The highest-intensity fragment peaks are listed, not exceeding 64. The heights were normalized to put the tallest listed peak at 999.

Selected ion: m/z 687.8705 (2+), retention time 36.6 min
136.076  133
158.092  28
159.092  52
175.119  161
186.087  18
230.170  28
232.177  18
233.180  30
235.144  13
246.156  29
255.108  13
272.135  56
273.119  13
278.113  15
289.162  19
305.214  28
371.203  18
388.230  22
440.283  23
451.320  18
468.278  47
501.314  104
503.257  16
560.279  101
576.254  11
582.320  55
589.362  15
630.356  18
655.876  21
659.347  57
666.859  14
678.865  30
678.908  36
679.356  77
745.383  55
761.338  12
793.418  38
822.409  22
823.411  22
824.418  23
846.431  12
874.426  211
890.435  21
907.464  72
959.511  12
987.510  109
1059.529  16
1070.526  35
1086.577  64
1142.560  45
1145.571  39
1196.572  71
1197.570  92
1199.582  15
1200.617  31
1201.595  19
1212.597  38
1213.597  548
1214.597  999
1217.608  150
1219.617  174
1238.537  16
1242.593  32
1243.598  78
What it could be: {"[TMTpro]-YNYEIVNR": "99%"}
Mods: a TMTpro tag on the N-terminus; Error: +0.0 ppm; Bonds covered: 7 of 7; Species: Mus musculus; Measured neutral mass: 1373.726 Da; Order taken from the database: none
Peak assignments: {"y1": 175.12, "y2": 289.16, "y3": 388.23, "y4": 501.31, "y5": 630.36, "y6": 793.42, "y7": 907.46, "b1": 468.28, "b2": 582.32, "b3": 745.38, "b4": 874.43, "b5": 987.51, "b6": 1086.58, "b7": 1200.62, "y1-NH3": 158.09, "y2-NH3": 272.14, "y3-NH3": 371.20, "y7-NH3": 890.44, "a1": 440.28, "a4": 846.43, "a5": 959.51, "parent-H2O²⁺": 678.87, "parent-NH3²⁺": 679.36, "imm. Y": 136.08, "intact tag": 305.21}

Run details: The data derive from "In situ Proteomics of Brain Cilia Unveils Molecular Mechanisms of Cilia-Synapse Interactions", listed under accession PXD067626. The sample under study is from Mus musculus. Sample conditions: extract: streptavidin-enriched biotinylated proteins; fraction: fraction 3. The proteins underwent trypsin digestion. Ions fragmented via HCD.